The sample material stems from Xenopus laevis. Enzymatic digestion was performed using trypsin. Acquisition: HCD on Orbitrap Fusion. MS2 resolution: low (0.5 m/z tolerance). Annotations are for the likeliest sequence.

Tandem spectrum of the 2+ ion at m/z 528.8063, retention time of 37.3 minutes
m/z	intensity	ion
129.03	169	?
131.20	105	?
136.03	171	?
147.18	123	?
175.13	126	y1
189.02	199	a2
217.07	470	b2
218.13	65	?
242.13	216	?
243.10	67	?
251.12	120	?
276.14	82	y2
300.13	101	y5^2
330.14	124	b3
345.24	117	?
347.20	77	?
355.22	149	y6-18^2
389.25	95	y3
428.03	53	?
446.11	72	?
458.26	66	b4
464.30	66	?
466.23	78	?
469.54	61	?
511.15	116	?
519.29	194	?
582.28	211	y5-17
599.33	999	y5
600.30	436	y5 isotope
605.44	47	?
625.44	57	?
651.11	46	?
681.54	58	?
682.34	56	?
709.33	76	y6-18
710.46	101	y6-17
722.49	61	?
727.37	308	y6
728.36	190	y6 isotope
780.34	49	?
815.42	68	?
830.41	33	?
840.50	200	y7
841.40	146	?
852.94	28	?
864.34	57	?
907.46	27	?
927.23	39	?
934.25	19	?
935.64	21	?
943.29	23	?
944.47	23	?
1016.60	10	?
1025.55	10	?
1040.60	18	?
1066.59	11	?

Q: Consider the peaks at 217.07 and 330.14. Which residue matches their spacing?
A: The match is leucine or isoleucine (L/I): gap 113.07, residue mass 113.08.

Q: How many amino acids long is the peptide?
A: Length: 9 residues.

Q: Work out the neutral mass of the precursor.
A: First m/z − 1.00728, then × 2: 1055.598 Da.

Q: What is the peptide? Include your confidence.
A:
#1 SEIQPLLTR	0.99

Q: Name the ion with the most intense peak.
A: m/z 599.33 is labelled y5, which refers to the last 5 residues (PLLTR), charge 1+.